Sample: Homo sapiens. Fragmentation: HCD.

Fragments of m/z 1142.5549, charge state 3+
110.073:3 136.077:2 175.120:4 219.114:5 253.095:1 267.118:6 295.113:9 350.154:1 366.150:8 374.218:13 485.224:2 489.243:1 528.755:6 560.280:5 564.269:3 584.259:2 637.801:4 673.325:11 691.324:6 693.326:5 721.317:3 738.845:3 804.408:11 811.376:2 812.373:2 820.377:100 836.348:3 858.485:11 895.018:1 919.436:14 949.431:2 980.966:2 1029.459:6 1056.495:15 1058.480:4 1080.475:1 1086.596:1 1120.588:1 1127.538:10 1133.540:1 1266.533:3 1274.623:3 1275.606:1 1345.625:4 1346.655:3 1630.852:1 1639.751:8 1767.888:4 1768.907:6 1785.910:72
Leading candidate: [+42.0106]-LSVEAQPPWLPGLEARYMAFAHDLMADAQR (90%)
Mass error: -7.8 ppm
Backbone bonds with an ion: 14 of 29
Measured neutral mass: 3424.643 Da
Peaks accounted for:
175.120 y1
374.218 y3
489.243 y4
560.280 y5
691.324 y6
804.408 y7
919.436 y8
1056.495 y9
528.755 y9++
1127.538 y10
564.269 y10++
637.801 y11++
673.325 y12++
738.845 y13++
1639.751 y14
820.377 y14++
1630.852 b15
811.376 y14-H2O++
219.114 internal-AF
253.095 internal-HD
267.118 internal-YM-CO
295.113 internal-YM
350.154 internal-MAF
366.150 internal-YMA
110.073 immonium H
136.077 immonium Y